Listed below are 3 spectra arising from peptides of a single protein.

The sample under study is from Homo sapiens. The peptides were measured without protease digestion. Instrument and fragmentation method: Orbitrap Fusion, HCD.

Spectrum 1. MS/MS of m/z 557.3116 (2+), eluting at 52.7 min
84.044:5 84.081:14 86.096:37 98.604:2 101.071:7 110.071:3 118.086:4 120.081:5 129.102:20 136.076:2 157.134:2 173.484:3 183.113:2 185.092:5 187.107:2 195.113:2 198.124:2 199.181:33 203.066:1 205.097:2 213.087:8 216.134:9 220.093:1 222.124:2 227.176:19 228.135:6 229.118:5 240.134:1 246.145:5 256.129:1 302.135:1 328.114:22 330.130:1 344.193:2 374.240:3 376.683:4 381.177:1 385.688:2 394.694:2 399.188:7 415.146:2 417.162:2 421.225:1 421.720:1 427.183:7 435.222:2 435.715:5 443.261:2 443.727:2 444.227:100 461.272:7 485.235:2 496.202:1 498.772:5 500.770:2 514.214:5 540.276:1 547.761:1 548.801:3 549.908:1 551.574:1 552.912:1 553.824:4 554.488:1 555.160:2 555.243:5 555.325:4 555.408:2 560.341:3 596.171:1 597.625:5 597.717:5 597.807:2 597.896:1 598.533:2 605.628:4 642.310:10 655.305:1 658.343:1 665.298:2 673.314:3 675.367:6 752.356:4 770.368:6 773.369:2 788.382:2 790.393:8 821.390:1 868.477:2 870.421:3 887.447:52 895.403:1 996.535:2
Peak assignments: 84.04 (immonium Q-NH3); 84.08 (immonium K-NH3); 86.10 (immonium L/I); 101.07 (immonium Q); 118.09 (y1); 185.09 (internal-PD-CO); 187.11 (internal-VS); 198.12 (internal-SK-H2O); 199.18 (a2); 213.09 (internal-PD); 216.13 (internal-SK); 227.18 (b2); 228.14 (y2-H2O); 229.12 (y2-NH3); 246.15 (y2); 302.14 (internal-DVS); 328.11 (internal-PDD); 330.13 (internal-DDV); 344.19 (internal-SKQ); 374.24 (y3); 417.16 (internal-DDVS); 427.18 (internal-PDDV); 435.22 (y8-H2O++); 435.72 (y8-NH3++); 443.26 (y4-H2O); 444.23 (y8++); 461.27 (y4); 498.77 (b9++); 500.77 (y9++); 514.21 (internal-PDDVS); 548.80 (precursor-NH3++); 560.34 (y5); 642.31 (internal-PDDVSK); 658.34 (y6-NH3); 675.37 (y6); 773.37 (y7-NH3); 790.39 (y7); 868.48 (b8); 870.42 (y8-NH3); 887.45 (y8); 996.54 (b9)
Leading candidate: LLPDDVSKQV - confident

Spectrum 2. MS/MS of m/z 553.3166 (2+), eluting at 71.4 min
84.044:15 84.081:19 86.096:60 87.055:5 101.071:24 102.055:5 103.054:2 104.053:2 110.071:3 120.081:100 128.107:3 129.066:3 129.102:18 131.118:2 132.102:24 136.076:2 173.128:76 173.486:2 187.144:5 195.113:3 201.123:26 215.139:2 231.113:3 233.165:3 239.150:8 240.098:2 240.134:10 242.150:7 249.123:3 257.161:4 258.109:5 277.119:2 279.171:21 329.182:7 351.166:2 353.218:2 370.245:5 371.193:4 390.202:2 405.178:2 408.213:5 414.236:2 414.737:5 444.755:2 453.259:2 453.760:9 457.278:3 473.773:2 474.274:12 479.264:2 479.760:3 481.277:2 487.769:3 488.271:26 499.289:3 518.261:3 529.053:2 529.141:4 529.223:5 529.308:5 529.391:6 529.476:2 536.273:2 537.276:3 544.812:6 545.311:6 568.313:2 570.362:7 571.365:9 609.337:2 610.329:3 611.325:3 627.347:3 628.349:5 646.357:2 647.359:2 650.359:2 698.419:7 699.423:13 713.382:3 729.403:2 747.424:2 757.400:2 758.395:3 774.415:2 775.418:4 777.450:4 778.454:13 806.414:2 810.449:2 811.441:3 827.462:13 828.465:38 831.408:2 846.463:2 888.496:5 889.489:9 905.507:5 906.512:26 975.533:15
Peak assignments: 84.04 (immonium E-H2O); 84.08 (immonium K-NH3); 86.10 (immonium L/I); 101.07 (immonium Q); 102.06 (immonium E); 120.08 (immonium F); 132.10 (y1); 173.13 (a2); 201.12 (b2); 240.10 (internal-QE-H2O); 242.15 (internal-LQ); 249.12 (internal-EF-CO); 257.16 (internal-QK); 258.11 (internal-QE); 277.12 (internal-EF); 279.17 (y2); 329.18 (b3); 370.25 (internal-LQK); 371.19 (internal-IQE); 390.20 (y3-H2O); 405.18 (internal-QEF); 408.21 (y3); 414.24 (b7++); 453.26 (y7++); 457.28 (b4); 487.77 (b8++); 499.29 (internal-KIQE); 518.26 (y4-H2O); 536.27 (y4); 570.36 (b5); 698.42 (b6); 777.45 (y6); 827.46 (b7); 905.51 (y7)
Leading candidate: SLQKIQEFL - confident

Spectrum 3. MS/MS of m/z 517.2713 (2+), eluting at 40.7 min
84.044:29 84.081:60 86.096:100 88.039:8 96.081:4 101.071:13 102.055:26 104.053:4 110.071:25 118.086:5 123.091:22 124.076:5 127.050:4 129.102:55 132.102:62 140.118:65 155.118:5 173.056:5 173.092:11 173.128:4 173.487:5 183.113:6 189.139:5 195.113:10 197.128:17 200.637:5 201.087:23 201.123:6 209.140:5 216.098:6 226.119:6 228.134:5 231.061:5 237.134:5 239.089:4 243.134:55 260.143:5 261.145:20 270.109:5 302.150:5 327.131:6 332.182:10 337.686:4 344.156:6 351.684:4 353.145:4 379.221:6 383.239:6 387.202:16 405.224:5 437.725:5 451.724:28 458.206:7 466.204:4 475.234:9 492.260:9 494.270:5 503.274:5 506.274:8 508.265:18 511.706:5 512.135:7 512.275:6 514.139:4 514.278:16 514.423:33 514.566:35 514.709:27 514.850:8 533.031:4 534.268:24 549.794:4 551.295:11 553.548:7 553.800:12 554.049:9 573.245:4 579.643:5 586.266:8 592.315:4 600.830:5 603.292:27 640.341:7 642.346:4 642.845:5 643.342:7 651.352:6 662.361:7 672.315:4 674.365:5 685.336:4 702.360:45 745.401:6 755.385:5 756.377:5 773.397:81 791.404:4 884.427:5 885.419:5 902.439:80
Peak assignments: 84.04 (immonium E-H2O); 84.08 (immonium K-NH3); 86.10 (immonium L/I); 101.07 (immonium Q); 102.06 (immonium E); 104.05 (immonium M); 132.10 (y1); 173.09 (internal-AE-CO); 201.09 (internal-AE); 216.10 (internal-SQ); 228.13 (internal-QV); 243.13 (y2-H2O); 260.14 (b2); 261.15 (y2); 302.15 (b5++); 332.18 (y3); 344.16 (internal-SQQ); 351.68 (b6++); 387.20 (b7++); 451.72 (b8++); 458.21 (b4-NH3); 475.23 (b4); 508.27 (precursor-H2O++); 586.27 (b5-NH3); 603.29 (b5); 674.37 (a6); 685.34 (b6-NH3); 702.36 (b6); 745.40 (a7); 755.39 (b7-H2O); 756.38 (b7-NH3); 773.40 (b7); 884.43 (b8-H2O); 885.42 (b8-NH3); 902.44 (b8)
Leading candidate: KMSQQVAEL - confident

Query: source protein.
Nesprin-1 (SYNE1, Q8NF91).